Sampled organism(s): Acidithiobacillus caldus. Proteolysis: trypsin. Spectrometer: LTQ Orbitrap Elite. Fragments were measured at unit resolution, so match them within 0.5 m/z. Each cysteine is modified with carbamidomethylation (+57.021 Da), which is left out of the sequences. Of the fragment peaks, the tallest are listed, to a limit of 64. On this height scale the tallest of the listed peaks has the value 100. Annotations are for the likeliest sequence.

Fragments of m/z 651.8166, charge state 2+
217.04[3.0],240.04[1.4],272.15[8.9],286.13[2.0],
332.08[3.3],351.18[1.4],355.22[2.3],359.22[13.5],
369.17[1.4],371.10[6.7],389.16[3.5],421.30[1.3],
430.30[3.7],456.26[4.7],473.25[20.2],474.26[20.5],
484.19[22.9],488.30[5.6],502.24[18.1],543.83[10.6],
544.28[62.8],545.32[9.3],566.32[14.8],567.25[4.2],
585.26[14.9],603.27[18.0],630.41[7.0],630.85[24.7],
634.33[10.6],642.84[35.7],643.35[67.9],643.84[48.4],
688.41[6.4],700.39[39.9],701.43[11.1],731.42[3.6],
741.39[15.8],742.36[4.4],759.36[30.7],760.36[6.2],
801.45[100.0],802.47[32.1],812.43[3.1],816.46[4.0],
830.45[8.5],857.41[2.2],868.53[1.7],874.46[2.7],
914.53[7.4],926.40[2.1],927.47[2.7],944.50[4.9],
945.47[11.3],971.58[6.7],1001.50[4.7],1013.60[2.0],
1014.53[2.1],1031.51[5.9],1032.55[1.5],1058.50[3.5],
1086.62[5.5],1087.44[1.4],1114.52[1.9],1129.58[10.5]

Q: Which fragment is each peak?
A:
  272.15 y2
  359.22 y3
  473.25 y4
  544.28 y5
  643.35 y6
  700.39 y7
  801.45 y8
  914.53 y9
  971.58 y10
  1086.62 y11
  543.83 y11²⁺
  217.04 b2
  332.08 b3
  389.16 b4
  502.24 b5
  603.27 b6
  759.36 b8
  830.45 b9
  944.50 b10
  1031.51 b11
  456.26 y4-NH3
  371.10 b4-H2O
  484.19 b5-H2O
  585.26 b6-H2O
  741.39 b8-H2O
  812.43 b9-H2O
  926.40 b10-H2O
  927.47 b10-NH3
  1014.53 b11-NH3
  474.26 a5
  731.42 a8
  642.84 parent-H2O²⁺
  545.32 y5 13C
  701.43 y7 13C
  760.36 b8 13C
  802.47 y8 13C
  1032.55 b11 13C
  1087.44 y11 13C

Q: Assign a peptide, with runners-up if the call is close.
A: SEDGITGVANSPR
Conf.: 99%
Other contenders: none found

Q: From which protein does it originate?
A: Glucose-1-phosphate adenylyltransferase (glgC, A0A1E7YM30), residues 2 to 14.

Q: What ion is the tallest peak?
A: The peak at m/z 801.45 is assigned to y8, which represents the last 8 residues (TGVANSPR), charge 1+.

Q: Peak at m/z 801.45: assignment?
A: Peak m/z 801.45 -> y8: the last 8 residues (TGVANSPR), charge 1+.

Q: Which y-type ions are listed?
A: y2, y3, y4, y5, y6, y7, y8, y9, y10 and y11.